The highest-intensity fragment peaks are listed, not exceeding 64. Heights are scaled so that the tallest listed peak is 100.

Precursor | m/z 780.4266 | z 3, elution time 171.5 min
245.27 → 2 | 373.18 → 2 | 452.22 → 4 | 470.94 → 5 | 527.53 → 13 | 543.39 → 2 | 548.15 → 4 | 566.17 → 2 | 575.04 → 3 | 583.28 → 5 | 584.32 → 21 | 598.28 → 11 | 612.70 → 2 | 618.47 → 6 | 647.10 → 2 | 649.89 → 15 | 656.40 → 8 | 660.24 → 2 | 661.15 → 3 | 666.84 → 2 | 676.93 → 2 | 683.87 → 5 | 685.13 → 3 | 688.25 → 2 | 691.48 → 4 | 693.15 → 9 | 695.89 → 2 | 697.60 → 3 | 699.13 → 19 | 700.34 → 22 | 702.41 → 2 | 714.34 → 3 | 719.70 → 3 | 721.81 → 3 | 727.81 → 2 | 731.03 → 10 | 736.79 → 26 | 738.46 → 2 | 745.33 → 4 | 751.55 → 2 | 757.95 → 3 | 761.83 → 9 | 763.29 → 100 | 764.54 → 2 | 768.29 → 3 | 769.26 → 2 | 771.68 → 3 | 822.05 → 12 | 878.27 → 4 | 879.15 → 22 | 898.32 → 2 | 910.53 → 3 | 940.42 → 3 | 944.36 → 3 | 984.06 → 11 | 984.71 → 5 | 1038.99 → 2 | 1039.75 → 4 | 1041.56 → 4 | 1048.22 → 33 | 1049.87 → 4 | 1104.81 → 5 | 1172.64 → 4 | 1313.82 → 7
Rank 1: [TMT6plex]-HAFEIINLMTDQNPIQIL (confident, 99%)
Mods: a TMT 6/10/11-plex tag on the N-terminus
Chemical formula: C103[13C]4H172N25[15N]O30S
Explained intensity: 34%
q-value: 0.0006
Species: Paratrimastix pyriformis
Cleavage: one end was not made by the enzyme
Order not shown by the fragments: H1-E4, I5-L8, P14-I15
Peaks accounted for: y2 245.27, y3 373.18, y5 583.28, y6 697.60, y9 1041.56, y10 1172.64, b4 714.34, b8^2 584.32, b9^2 649.89, b10^2 700.34, b11^2 757.95, b12^2 822.05, b13^2 879.15, b15^2 984.06, b16^2 1048.22, b17^2 1104.81

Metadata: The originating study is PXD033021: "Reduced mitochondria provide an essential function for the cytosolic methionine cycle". Species sampled: Paratrimastix pyriformis. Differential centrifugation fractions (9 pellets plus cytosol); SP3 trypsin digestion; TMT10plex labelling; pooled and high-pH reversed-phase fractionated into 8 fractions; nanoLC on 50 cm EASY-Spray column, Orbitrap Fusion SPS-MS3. Experimental condition: material: cells; tmt channels: differential centrifugation subcellular fractions (LOPIT). Digestion: trypsin. Instrument: Orbitrap Fusion; fragmentation: CID. Fragment m/z values are accurate only to about 0.5.